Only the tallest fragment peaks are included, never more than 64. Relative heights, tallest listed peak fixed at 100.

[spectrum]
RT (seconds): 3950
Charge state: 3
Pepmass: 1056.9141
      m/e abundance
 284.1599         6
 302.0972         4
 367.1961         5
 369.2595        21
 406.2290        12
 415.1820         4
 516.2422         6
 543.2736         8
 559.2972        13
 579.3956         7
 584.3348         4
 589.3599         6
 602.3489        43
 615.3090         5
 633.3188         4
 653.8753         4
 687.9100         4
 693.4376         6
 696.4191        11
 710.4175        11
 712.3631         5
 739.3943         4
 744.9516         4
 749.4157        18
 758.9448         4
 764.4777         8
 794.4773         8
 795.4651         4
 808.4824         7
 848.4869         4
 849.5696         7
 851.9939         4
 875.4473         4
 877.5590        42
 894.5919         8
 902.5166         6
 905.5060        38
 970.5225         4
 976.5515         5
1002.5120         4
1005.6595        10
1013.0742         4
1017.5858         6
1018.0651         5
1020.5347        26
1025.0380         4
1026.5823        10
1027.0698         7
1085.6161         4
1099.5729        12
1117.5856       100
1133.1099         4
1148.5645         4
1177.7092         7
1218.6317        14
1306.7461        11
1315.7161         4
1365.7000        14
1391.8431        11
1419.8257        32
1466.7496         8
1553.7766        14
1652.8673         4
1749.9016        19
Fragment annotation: {"406.2290": "y(4)", "602.3489": "y(6) +PV", "749.4157": "y(7) +F", "848.4869": "y(8) +V", "905.5060": "y(9) +G", "1020.5347": "y(10) +D", "1117.5856": "y(11) +P", "559.2972": "y(11)++", "1218.6317": "y(12) +T", "1365.7000": "y(13) +F", "1466.7496": "y(14) +T", "1553.7766": "y(15) +S", "1749.9016": "y(17) +PV", "875.4473": "y(17)++", "369.2595": "b(3) +VLR", "579.3956": "b(5) +PI", "693.4376": "b(6) +N", "764.4777": "b(7) +A", "877.5590": "b(8) +L", "1005.6595": "b(9) +K", "1177.7092": "b(11) +GD", "589.3599": "b(11)++", "1306.7461": "b(12) +E", "653.8753": "b(12)++", "1419.8257": "b(13) +L", "710.4175": "b(13)++", "758.9448": "b(14)++ +P", "808.4824": "b(15)++ +V", "851.9939": "b(16)++ +S", "902.5166": "b(17)++ +T", "1026.5823": "b(19)++ +FT", "584.3348": "y(6)-H2O", "1099.5729": "y(11)-H2O", "1018.0651": "b(19)-NH3++", "849.5696": "a(8)", "284.1599": "internal PVS", "302.0972": "internal GDE", "415.1820": "internal GDEL", "516.2422": "internal PDGVF", "633.3188": "internal PVSTFT"}
Assignment: VLRPINALKGDELPVSTFTPDGVFPVGTTK (near certain)
Modifications: none
Formula: C145H234N36O43
Explained intensity: 82%
Bonds covered: 21 of 29
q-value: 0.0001
Precursor neutral mass: 3167.720 Da
Residues whose order the peaks leave open: V1-R3, P4-I5, G10-D11, P25-V26, G27-K30

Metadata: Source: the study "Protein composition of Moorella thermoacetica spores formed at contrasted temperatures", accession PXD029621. Sample source (organism): Moorella thermoacetica ATCC 39073. Sample conditions: strain: ATCC 39073; material: spores; treatment: sporulation at 55 °C; medium: meat liver agar; extract: total spore protein extract. Digestion was done with trypsin. Instrument = Exactive Plus; fragmentation = HCD.